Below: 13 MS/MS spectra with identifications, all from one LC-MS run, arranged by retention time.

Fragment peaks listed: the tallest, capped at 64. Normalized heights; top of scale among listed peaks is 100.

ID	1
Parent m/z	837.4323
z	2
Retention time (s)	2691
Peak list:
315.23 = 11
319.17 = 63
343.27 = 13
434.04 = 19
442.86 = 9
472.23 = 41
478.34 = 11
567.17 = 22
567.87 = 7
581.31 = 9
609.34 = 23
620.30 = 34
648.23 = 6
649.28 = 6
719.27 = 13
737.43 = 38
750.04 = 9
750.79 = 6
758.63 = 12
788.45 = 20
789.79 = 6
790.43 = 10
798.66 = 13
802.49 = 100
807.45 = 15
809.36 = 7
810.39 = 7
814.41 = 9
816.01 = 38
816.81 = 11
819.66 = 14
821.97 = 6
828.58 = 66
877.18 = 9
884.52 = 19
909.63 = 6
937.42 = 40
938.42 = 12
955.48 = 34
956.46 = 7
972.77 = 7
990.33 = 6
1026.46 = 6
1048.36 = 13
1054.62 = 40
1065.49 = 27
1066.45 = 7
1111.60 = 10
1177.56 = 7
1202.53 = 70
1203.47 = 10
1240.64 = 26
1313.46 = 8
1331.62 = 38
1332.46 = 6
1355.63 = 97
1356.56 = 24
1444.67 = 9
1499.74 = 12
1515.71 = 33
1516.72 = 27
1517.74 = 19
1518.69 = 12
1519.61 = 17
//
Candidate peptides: {"(tmt)-LEHQFAVGEDSGR": "secure"}
Formula: C69[13C]4H113N20[15N]O24 | Calculated mass: 1672.8372 Da | Matched intensity: 64% | Source protein: Lysosomal alpha-mannosidase (MAN2B1, O00754) | Species: Homo sapiens
Identified fragments:
b10	1355.63
y11	1202.53
parent-H2O 2+	828.58
y3	319.17
b2	472.23
b7	1054.62
y9	937.42
y12	1331.62
b4	737.43
b6	955.48
y6	620.30
y10	1065.49
b9	1240.64
b10 isotope	1356.56
b3	609.34
b5	884.52
y4	434.04
y7	719.27
b1	343.27
y10-NH3	1048.36
y9 isotope	938.42
b12	1499.74
b6 2+	478.34
a1	315.23
y11 isotope	1203.47
b8	1111.60
y8	790.43
a3	581.31
y12-H2O	1313.46
b6 isotope	956.46
y10 isotope	1066.45
y12 isotope	1332.46

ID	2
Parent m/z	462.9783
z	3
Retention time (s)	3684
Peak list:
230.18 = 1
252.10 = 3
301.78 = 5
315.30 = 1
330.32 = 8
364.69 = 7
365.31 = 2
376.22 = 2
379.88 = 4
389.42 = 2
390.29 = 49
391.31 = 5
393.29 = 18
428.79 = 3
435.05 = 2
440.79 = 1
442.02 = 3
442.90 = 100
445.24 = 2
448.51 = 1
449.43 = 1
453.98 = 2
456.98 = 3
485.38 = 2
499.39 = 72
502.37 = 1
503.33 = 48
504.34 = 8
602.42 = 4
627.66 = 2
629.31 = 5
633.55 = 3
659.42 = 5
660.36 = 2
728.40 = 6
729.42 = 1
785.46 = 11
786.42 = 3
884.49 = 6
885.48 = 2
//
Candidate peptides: {"(tmt)-TGVAIGGIIK(tmt)": "probable"}
Formula: C58[13C]8H117N13[15N]2O16 | Calculated mass: 1385.9012 Da | Matched intensity: 17% | Source protein: Unconventional myosin-VIIb (MYO7B, Q6PIF6) | Species: Homo sapiens
Identified fragments:
b7 2+	393.29
b7	785.46
y4 2+	330.32
b6 2+	364.69
b6	728.40
y3 2+	301.78
y4	659.42
y3	602.42
b7 isotope	786.42
y4 isotope	660.36
b6 isotope	729.42

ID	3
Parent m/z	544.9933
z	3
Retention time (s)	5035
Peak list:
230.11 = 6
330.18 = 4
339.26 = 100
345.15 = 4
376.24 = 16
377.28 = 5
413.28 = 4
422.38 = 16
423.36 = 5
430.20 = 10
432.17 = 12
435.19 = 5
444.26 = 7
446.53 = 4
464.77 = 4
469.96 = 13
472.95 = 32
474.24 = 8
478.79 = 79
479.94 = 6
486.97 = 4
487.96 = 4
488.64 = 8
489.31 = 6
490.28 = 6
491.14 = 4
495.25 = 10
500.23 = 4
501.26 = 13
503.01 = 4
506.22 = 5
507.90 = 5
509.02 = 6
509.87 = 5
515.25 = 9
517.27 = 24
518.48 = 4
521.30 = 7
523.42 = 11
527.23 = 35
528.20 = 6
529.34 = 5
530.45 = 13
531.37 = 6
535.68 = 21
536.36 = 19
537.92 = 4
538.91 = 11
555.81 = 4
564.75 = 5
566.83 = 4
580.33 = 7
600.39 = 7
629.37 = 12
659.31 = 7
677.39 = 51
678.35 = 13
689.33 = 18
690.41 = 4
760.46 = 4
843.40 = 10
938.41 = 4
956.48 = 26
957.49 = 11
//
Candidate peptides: {"(tmt)-GFPGTPGLPGFK(tmt)": "secure"}
Formula: C73[13C]8H123N15[15N]2O18 | Calculated mass: 1631.9441 Da | Matched intensity: 61% | Source protein: Collagen alpha-2(I) chain (COL1A2, P08123) | Species: Homo sapiens
Identified fragments:
y4 2+	339.26
b8 2+	478.79
y4	677.39
b9 2+	527.23
y7 2+	472.95
b8	956.48
b5	689.33
b7 2+	422.38
y1	376.24
b8-H2O 2+	469.96
y4 isotope	678.35
b11 2+	629.37
parent-H2O 3+	538.91
y8 2+ or y2	523.42
b8 isotope	957.49
b7	843.40
y3	580.33
y10 2+	600.39
y1 isotope	377.28
b10 2+	555.81
b5 isotope	690.41

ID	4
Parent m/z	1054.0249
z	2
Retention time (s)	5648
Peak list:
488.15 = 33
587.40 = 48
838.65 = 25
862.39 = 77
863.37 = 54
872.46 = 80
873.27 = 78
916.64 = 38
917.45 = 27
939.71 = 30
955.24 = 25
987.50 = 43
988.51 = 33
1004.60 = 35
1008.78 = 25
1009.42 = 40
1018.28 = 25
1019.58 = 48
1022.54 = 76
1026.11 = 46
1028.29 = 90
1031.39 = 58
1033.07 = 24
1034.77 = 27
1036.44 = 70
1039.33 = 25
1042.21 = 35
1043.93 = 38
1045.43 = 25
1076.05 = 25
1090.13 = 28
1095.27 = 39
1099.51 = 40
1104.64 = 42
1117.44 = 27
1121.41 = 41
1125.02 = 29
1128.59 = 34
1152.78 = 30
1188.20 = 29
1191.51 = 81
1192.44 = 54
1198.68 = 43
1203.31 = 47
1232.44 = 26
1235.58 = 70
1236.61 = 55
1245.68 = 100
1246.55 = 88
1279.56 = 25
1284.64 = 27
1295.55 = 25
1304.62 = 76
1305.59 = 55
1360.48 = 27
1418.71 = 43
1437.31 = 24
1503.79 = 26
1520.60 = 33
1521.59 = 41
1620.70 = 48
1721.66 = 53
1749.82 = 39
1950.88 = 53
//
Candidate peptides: {"(tmt)-EEVC(cam)DEEALLGMDLVR": "probable"}
Formula: C85[13C]4H148N21[15N]O32S2 | Calculated mass: 2106.0176 Da | Matched intensity: 31% | Source protein: Secernin-3 (SCRN3, Q0VDG4) | Species: Homo sapiens
Identified fragments:
y11	1245.68
y11 isotope	1246.55
b8	1191.51
b5	862.39
b9	1304.62
b9 isotope	1305.59
b5 isotope	863.37
b8 isotope	1192.44
b3	587.40
y9	987.50
y8	916.64
y9 isotope	988.51
y13	1520.60
b2	488.15
y8 isotope	917.45
y13-NH3	1503.79

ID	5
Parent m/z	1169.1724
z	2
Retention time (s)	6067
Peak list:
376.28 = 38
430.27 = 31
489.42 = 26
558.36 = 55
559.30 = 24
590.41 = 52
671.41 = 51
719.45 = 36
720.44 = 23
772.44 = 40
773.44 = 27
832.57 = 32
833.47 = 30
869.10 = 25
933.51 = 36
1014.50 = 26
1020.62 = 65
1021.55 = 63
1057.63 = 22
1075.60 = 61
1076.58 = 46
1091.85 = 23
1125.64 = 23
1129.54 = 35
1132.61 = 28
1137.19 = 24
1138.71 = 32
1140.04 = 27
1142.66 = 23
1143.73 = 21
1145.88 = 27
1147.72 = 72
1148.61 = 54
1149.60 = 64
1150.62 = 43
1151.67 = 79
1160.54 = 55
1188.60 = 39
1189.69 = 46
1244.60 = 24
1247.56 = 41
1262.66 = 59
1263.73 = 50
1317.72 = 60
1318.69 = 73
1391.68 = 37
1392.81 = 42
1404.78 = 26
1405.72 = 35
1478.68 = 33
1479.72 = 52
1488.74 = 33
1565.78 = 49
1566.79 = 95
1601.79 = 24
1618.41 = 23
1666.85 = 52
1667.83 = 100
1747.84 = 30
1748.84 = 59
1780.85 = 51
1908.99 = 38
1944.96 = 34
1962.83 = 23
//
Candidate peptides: {"(tmt)-TVQLTSSELESTLETLK(tmt)": "secure"}
Formula: C96[13C]8H179N21[15N]2O36 | Calculated mass: 2336.3092 Da | Matched intensity: 45% | Source protein: Leucine-rich PPR motif-containing protein, mitochondrial (LRPPRC, P42704) | Species: Homo sapiens
Identified fragments:
y7	1020.62
y8	1149.60
b8	1075.60
b10	1317.72
y9	1262.66
b3	558.36
y3	590.41
y13	1666.85
b4	671.41
y9 isotope	1263.73
y12	1565.78
b8 isotope	1076.58
y8 isotope	1150.62
b5	772.44
b9	1188.60
y1	376.28
y10	1391.68
y6	933.51
y4	719.45
y11	1478.68
y5	832.57
b2	430.27
b14	1747.84
y8-NH3	1132.61
y2	489.42
b11	1404.78
b13-NH3	1601.79
b3 isotope	559.30
b8-H2O	1057.63

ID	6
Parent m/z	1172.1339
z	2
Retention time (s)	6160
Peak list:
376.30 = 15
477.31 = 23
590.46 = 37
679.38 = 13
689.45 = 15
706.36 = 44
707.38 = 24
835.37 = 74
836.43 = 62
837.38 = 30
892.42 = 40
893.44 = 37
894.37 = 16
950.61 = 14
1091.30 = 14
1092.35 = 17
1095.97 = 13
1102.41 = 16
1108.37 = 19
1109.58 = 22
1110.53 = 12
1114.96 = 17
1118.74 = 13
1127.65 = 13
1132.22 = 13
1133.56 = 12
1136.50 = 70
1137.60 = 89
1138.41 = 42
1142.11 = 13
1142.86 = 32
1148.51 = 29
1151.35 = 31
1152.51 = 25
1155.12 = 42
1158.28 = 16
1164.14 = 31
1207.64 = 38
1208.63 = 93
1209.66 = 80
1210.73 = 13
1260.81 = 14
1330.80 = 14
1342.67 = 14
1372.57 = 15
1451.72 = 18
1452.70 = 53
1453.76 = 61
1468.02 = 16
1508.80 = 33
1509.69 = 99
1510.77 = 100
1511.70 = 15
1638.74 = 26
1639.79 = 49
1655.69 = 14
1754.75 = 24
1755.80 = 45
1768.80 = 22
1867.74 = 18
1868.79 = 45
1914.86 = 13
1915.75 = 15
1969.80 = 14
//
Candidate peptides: {"(tmt)-VTFEEGPFPC(cam)NFVLTK(tmt)": "secure"}
Formula: C104[13C]8H169N21[15N]2O29S | Calculated mass: 2342.2386 Da | Matched intensity: 23% | Source protein: Probable carboxypeptidase X1 (CPXM1, Q96SM3) | Species: Homo sapiens
Identified fragments:
b5	835.37
b8	1136.50
b4	706.36
b6	892.42
y8	1207.64
y3	590.46
y11	1508.80
b4 isotope	707.38
y2	477.31
y10	1451.72
y4	689.45
y1	376.30
y6	950.61
y7	1110.53

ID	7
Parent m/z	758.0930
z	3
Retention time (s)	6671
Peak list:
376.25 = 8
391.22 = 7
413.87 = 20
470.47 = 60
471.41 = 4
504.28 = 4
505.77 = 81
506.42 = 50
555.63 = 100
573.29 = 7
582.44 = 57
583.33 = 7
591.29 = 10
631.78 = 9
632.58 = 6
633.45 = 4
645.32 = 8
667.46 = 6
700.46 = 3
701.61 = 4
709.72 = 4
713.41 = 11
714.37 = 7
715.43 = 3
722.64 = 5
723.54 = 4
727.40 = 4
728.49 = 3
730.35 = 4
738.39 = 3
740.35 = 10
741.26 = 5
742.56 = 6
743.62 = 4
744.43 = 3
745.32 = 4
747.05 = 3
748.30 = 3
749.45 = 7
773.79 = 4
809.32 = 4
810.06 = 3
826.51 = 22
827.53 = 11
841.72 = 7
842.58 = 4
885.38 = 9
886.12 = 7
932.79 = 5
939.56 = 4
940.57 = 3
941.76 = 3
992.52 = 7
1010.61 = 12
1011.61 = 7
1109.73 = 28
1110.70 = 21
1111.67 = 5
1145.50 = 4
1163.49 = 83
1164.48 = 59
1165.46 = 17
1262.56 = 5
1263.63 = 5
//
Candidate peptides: {"(tmt)-EIAGLLLAVPSC(cam)DISLTDR": "probable"}
Formula: C96[13C]4H171N24[15N]O32S | Calculated mass: 2271.2347 Da | Matched intensity: 72% | Source protein: KN motif and ankyrin repeat domain-containing protein 2 (KANK2, Q63ZY3) | Species: Homo sapiens
Identified fragments:
b9 2+	555.63
y10	1163.49
b8 2+	505.77
b7 2+	470.47
y10 isotope	1164.48
y10 2+	582.44
b9	1109.73
b6	826.51
b9 isotope	1110.70
b6 2+	413.87
b8	1010.61
b6 isotope	827.53
b5	713.41
y5	591.29
y11 2+	631.78
b15 2+	885.38
b8 isotope	1011.61
y3	391.22
y12 2+	667.46
y11	1262.56
y11 isotope	1263.63
y4	504.28
b7	939.56
b12 2+	727.40
y10-H2O	1145.50

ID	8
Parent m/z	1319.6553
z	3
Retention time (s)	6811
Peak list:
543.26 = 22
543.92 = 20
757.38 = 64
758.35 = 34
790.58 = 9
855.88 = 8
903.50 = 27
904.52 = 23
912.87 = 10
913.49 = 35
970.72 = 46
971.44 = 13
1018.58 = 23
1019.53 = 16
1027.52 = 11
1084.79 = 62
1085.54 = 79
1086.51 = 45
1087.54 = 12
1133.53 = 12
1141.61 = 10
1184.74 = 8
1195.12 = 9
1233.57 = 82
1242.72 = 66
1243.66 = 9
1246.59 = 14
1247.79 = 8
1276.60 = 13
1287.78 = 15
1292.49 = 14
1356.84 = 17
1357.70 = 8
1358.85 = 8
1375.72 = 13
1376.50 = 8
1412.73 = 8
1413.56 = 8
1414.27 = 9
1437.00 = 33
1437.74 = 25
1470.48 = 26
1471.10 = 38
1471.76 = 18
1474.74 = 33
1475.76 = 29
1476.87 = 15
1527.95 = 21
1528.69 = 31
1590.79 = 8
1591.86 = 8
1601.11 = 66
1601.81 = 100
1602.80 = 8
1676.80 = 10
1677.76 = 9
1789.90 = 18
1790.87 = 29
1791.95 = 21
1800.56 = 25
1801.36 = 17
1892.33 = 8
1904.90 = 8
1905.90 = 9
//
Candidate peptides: {"(tmt)-EPWDGRDGELPVEDDIDLSDVELDDLGK(tmt)DEL": "secure"}
Formula: C165[13C]8H268N38[15N]2O65 | Calculated mass: 3955.9104 Da | Matched intensity: 50% | Source protein: Protein disulfide-isomerase A6 (PDIA6, Q15084) | Species: Homo sapiens
Identified fragments:
b7	1085.54
y27 2+	1601.11
b4	757.38
b17 2+	1084.79
b15 2+	970.72
b7 isotope	1086.51
b4 isotope	758.35
y24 2+	1437.00
y11	1474.74
y11 isotope	1475.76
y6	903.50
b24 2+	1470.48
y7	1018.58
b7 2+	543.26
b25 2+	1527.95
y14	1789.90
y7 isotope	1019.53
y9	1246.59
y10	1375.72
y8	1133.53
b14 2+	912.87
y13	1676.80
y13 isotope	1677.76
y5	790.58
y9 isotope	1247.79
b23 2+	1412.73
b19 2+	1184.74
b13 2+	855.88

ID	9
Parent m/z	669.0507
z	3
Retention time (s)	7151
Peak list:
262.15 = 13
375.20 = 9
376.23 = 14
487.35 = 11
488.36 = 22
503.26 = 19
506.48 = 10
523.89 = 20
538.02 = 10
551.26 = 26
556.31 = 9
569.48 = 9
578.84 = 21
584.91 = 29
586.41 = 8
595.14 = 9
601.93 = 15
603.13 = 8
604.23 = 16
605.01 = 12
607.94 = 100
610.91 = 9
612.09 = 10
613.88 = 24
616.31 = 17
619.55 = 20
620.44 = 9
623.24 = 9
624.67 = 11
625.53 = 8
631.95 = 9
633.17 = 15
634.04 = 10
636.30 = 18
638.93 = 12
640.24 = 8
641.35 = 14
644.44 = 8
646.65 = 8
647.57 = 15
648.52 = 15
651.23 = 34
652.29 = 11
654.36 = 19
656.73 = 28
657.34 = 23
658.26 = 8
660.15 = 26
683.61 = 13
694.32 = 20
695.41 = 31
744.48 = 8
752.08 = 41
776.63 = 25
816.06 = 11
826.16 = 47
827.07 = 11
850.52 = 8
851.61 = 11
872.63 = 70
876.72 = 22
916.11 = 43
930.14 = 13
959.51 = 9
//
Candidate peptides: {"(tmt)-YTSLPALADDILQLSR": "probable"}
Formula: C87[13C]4H150N21[15N]O28 | Calculated mass: 2004.1094 Da | Matched intensity: 35% | Source protein: Mitoguardin 2 (MIGA2, Q7L4E1) | Species: Homo sapiens
Identified fragments:
y11 2+	607.94
b14 2+	872.63
b15 2+	916.11
b12 2+	752.08
b11 2+	695.41
b8 2+	523.89
b4	694.32
y4	503.26
y5	616.31
y2	262.15
b10 2+	638.93
b13 2+	816.06
y3	375.20
y8	959.51

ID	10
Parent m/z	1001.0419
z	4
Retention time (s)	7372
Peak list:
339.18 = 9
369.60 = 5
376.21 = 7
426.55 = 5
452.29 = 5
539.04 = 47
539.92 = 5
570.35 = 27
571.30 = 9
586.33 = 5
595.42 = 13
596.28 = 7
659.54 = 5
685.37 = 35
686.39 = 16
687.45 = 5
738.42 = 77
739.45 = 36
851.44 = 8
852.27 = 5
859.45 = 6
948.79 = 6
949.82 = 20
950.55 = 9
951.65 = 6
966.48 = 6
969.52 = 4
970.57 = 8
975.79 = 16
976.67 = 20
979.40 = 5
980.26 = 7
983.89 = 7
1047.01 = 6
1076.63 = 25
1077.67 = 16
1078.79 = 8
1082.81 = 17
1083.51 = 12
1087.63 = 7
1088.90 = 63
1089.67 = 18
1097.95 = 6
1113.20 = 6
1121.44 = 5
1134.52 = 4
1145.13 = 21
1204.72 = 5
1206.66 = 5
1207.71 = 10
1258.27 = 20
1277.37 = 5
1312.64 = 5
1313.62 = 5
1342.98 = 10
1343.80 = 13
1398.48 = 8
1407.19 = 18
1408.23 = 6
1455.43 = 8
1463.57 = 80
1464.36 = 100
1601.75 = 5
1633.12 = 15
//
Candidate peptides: {"(tmt)-AGEVVPPAMYQFSQYVC(cam)QQTGLQIPQLPAPPK(tmt)": "probable"}
Formula: C177[13C]8H288N42[15N]2O50S2 | Calculated mass: 4000.0996 Da | Matched intensity: 45% | Source protein: MICOS complex subunit MIC13 (MICOS13, Q5XKP0) | Species: Homo sapiens
Identified fragments:
b24 2+	1463.57
y5	738.42
y8 2+	539.04
y5 isotope	739.45
b5	685.37
y3	570.35
y8	1076.63
y8 isotope	1077.67
b5 isotope	686.39
y9 2+	595.42
b22 2+	1342.98
b8	950.55
y3 isotope	571.30
y6	851.44
y1	376.21
b8 isotope	951.65
b4	586.33
y10 2+	659.54
y6 2+	426.55
y6 isotope	852.27
y7	979.40

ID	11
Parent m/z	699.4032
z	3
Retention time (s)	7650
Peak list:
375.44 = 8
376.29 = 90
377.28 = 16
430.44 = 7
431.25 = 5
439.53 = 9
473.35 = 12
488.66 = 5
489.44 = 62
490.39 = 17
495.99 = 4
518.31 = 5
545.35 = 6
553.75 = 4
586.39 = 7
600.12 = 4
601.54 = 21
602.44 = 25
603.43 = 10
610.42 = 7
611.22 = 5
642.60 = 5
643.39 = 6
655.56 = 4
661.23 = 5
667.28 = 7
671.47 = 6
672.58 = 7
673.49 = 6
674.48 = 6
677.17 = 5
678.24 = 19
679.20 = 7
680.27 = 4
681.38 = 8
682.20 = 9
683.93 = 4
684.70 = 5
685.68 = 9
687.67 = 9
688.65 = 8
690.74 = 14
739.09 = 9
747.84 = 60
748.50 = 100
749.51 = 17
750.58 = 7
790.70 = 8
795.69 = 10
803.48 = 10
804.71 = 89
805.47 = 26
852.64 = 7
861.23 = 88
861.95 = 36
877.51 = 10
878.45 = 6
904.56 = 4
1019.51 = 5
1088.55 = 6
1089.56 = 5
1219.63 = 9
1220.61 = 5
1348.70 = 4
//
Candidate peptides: {"(tmt)-LMESITDSLQM(ox)LIK(tmt)": "secure"}
Formula: C86[13C]8H164N18[15N]2O28S2 | Calculated mass: 2095.1674 Da | Matched intensity: 60% | Source protein: Synaptopodin-2 (SYNPO2, Q9UMS6) | Species: Homo sapiens
Identified fragments:
y1	376.29
b12 2+	804.71
b13 2+	861.23
y2	489.44
b11 2+ or y11 2+	747.84
y3	602.44
b9-H2O 2+	601.54
y2 isotope	490.39
y4	749.51
y1 isotope	377.28
b5	803.48
b12-H2O 2+	795.69
y5 or y13 2+	877.51
b11-H2O 2+ or y11-NH3 2+	739.09
y5 2+	439.53
b9	1219.63
y4 2+	375.44
y4 isotope	750.58
b9 2+	610.42
b8-H2O	1088.55
b9 isotope	1220.61
b8-H2O isotope	1089.56
b7	1019.51
b8 2+	553.75
b6	904.56
y6 2+	495.99

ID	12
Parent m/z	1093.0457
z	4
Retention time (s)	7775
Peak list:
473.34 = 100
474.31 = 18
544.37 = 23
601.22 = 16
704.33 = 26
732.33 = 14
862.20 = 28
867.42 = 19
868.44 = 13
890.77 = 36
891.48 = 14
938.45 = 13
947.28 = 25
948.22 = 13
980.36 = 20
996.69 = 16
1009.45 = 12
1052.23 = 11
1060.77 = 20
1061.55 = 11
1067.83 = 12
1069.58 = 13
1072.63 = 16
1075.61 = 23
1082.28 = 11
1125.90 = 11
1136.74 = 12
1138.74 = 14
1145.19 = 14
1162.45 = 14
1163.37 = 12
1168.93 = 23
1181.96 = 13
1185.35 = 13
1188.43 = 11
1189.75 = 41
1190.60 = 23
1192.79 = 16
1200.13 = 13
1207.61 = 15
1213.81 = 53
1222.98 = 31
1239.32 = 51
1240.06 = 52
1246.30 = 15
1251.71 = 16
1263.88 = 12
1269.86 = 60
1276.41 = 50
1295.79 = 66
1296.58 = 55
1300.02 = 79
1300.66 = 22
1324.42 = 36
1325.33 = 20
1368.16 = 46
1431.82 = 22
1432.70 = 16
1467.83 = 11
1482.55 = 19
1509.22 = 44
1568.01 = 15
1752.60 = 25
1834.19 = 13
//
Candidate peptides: {"(ac)-SEDSSALPWSINRDDYELQEVIGSGATAVVQAAYC(cam)APK(tmt)": "probable"}
Formula: C187[13C]4H295N48[15N]O66S | Calculated mass: 4368.1059 Da | Matched intensity: 40% | Source protein: Serine/threonine-protein kinase OSR1 (OXSR1, O95747) | Species: Homo sapiens
Identified fragments:
y2	473.34
b22 2+	1295.79
b21 2+	1239.32
b20 2+	1189.75
b23 2+	1324.42
y16 2+	890.77
y15 2+	862.20
y4	704.33
y17 2+	947.28
y3	544.37
b26 2+	1431.82
b27 2+	1482.55
y5	867.42
y2 isotope	474.31
b6-H2O	601.22
y18 2+	996.69
y22 2+	1246.30
b7	732.33
y21 2+	1181.96
y6	938.45
y5 isotope	868.44
y7	1009.45
b13-H2O	1467.83

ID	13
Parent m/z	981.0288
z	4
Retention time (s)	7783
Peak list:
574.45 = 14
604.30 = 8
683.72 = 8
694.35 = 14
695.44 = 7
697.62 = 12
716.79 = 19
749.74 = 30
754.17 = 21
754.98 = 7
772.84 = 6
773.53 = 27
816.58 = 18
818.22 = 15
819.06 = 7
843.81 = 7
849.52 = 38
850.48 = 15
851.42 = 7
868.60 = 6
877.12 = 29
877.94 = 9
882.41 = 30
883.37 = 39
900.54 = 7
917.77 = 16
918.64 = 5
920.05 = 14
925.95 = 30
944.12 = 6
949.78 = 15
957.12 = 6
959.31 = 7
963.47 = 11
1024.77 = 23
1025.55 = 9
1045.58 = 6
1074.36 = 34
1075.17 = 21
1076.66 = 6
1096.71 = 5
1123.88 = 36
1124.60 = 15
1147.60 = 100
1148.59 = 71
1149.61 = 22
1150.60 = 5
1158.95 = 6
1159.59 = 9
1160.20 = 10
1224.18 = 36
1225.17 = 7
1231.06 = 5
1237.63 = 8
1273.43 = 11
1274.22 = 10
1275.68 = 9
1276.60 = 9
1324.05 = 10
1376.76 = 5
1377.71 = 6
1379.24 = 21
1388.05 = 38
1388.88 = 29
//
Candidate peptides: {"(tmt)-LIHEQDLEWLQQADVVVAEVTQPSLGVGYELGR": "secure"}
Formula: C173[13C]4H279N44[15N]O55 | Calculated mass: 3920.0523 Da | Matched intensity: 43% | Source protein: 5-hydroxymethyl-dUMP N-hydrolase (DNPH1, O43598) | Species: Homo sapiens
Identified fragments:
y11	1147.60
y11 isotope	1148.59
b22 2+	1388.05
b17 2+	1123.88
b16 2+	1074.36
b15 2+	1024.77
b10 2+	754.17
b13 2+	917.77
b11 2+	818.22
y11 2+	574.45
y6	694.35
b9 2+	697.62
y9	963.47
b20 2+	1273.43
b21 2+	1324.05
b18 2+	1159.59
y12	1275.68
y12 isotope	1276.60
b8 2+	604.30
y6 isotope	695.44

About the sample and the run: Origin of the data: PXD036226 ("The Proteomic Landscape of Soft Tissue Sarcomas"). Organism(s): Homo sapiens. Proteomic profiling of formalin-fixed paraffin-embedded tumour specimens from 321 soft tissue sarcoma patients across 11 histological subtypes, to find molecular subgroups and prognostic signatures. Samples were multiplexed with TMT 11-plex alongside a pooled reference channel and fractionated, so each run holds a mix of patients. Conditions of this sample: material: formalin-fixed paraffin-embedded tumour tissue; clinical group: soft tissue sarcoma; mixed: 10 sarcoma patient samples plus pooled reference; fraction: high-pH fraction 05. Enzymatic digestion was performed using trypsin. The mass spectrometer used was Orbitrap Fusion Lumos, with CID as the fragmentation method. The fragment scans are low resolution (about ±0.5 m/z).